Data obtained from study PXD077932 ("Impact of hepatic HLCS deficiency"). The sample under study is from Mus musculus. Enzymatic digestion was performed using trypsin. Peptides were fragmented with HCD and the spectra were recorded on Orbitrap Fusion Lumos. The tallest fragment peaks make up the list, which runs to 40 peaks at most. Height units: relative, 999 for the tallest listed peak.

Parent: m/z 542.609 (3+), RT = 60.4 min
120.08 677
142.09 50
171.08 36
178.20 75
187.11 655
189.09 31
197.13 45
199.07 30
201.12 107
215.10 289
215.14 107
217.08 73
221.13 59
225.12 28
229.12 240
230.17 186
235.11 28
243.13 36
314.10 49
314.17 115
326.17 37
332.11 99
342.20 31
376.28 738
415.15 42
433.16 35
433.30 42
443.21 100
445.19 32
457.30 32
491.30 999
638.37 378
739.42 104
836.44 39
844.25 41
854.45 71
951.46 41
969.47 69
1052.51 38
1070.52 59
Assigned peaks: 376.28 y1 +K(tmt), 491.30 y2 +D, 638.37 y3 +F, 739.42 y4 +T, 854.45 y5 +D, 969.47 y6 +D, 1070.52 y7 +T, 215.10 b2 +DV, 314.17 b3 +V, 443.21 b4 +E, 836.44 y5-H2O, 951.46 y6-H2O, 1052.51 y7-H2O, 187.11 a2, 189.09 int. TD-CO, 197.13 int. LT-H2O, 199.07 int. TD-H2O, 201.12 int. VE-CO, 215.14 int. LT, 217.08 int. TD, 225.12 int. EL-H2O, 229.12 int. VE, 243.13 int. EL, 314.10 int. TDD-H2O, 332.11 int. TDD, 342.20 int. VEL, 433.16 int. TDDT, 445.19 int. LTDD, 120.08 imm. F, 230.17 intact tag
Sequence: DVVELTDDTFDK(tmt), secure, 99%
Modifications: a TMT 6/10/11-plex tag on K12
Theoretical neutral mass: 1624.8035 Da
Matched intensity: 93%
Bonds covered: 10 of 11
Order not fixed by the main ion series: D1-V2